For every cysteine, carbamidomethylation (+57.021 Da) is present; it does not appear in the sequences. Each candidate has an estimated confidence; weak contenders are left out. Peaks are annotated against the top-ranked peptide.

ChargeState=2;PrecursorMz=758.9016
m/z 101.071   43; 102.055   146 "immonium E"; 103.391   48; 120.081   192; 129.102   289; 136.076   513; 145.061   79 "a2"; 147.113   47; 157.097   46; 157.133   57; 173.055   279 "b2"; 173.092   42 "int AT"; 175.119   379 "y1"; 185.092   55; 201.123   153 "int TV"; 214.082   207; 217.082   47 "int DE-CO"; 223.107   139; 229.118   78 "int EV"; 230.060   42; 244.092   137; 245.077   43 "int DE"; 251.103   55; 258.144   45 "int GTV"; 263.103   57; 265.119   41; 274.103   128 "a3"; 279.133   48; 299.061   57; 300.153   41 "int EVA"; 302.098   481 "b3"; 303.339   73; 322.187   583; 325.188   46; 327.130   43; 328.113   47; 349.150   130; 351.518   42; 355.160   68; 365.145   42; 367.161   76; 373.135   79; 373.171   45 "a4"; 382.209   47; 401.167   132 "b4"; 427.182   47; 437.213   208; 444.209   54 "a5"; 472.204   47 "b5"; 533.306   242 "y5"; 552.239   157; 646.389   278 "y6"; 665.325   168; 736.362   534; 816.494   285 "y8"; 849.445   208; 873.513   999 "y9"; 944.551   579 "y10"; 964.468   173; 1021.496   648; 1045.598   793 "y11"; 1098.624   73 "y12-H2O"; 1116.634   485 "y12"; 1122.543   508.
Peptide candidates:
1. GDEVATAGGIIGTVTR (prob. 99%)
Mods: none; Error: -0.4 ppm; Matched intensity: 50%; Bond coverage: 10 of 15; Neutral mass: 1515.789 Da

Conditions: Protein digestion was performed with trypsin. What were the spectra measured on? Q Exactive HF.